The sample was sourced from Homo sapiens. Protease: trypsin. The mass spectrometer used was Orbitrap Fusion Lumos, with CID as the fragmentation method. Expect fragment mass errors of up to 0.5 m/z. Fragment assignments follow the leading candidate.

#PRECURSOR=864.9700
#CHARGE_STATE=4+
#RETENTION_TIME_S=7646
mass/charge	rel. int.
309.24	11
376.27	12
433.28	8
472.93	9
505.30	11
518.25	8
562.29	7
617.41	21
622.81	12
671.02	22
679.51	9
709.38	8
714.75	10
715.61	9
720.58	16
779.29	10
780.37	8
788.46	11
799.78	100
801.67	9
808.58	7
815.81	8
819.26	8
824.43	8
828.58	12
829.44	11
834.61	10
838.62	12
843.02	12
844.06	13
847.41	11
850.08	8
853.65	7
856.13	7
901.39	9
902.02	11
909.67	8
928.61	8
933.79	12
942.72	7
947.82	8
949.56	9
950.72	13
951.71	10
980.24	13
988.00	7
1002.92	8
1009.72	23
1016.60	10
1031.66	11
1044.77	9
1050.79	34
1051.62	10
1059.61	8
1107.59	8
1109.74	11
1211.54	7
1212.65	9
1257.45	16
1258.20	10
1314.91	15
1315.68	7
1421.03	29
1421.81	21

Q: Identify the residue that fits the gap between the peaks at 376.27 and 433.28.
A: The peaks are 57.01 apart, matching glycine (G) with residue mass 57.02.

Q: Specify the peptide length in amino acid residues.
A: Residues: 27.

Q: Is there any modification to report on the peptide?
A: Yes, this peptide has acetylation on the N-terminus, a TMT 6/10/11-plex tag on K5 and a TMT 6/10/11-plex tag on K27.

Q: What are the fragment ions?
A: 309.24 y4²⁺ | 376.27 y1 | 433.28 y2 | 472.93 y7²⁺ | 617.41 y4 | 622.81 y9²⁺ | 671.02 b10²⁺ | 679.51 y10²⁺ | 720.58 b11²⁺ | 788.46 b5 | 824.43 y20³⁺ | 828.58 y13²⁺ | 838.62 b20³⁺ | 901.39 b14²⁺ | 947.82 b23³⁺ | 1009.72 y16²⁺ or y23³⁺ | 1050.79 b17²⁺ | 1257.45 b20²⁺ | 1314.91 b21²⁺ | 1421.03 b23²⁺

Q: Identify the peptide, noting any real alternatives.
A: (ac)-MEGAK(tmt)PTLQLVYQAVQALYHDPDPSGK(tmt), very high, 99%

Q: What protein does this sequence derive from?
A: Transportin-3 (TNPO3, Q9Y5L0), residues 1 to 27.

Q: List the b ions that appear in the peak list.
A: b5, b10, b11, b14, b17, b20, b21 and b23.